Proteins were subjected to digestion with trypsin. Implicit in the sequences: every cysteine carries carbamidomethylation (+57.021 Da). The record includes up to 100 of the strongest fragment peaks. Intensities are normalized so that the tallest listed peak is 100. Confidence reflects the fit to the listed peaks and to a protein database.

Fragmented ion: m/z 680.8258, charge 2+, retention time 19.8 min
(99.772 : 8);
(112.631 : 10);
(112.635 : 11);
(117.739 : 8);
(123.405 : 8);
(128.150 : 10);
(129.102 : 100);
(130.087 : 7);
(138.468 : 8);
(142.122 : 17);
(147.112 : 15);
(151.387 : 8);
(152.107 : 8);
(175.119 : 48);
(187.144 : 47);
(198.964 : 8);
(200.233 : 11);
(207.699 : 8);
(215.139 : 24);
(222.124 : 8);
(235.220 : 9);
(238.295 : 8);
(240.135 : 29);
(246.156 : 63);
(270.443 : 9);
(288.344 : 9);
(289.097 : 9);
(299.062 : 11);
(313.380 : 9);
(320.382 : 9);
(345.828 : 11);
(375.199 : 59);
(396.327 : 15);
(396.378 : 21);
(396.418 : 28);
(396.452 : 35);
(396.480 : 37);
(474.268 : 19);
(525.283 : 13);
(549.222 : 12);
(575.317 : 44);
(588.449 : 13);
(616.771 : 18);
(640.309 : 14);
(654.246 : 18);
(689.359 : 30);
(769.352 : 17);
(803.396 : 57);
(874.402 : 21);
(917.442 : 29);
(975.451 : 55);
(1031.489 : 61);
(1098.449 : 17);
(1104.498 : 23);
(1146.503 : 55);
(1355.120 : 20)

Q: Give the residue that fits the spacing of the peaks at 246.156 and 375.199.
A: The observed gap, 129.043, agrees with the residue mass of glutamate (E), 129.043.

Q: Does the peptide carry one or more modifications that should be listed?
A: The answer is no.

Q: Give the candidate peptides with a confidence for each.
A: LTDNNNNTVEAR
Assignment confidence: almost certain, 99%

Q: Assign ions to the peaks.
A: y2 = 246.16 | y9 = 1031.49 | y3 = 375.20 | y7 = 803.40 | y1 = 175.12 | a2 = 187.14 | y5 = 575.32 | y6 = 689.36 | y8 = 917.44 | b2 = 215.14 | y4 = 474.27

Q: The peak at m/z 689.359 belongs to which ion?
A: The peak at m/z 689.359 belongs to y6, i.e. the last 6 residues (NTVEAR), charge 1+.

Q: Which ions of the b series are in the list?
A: b2.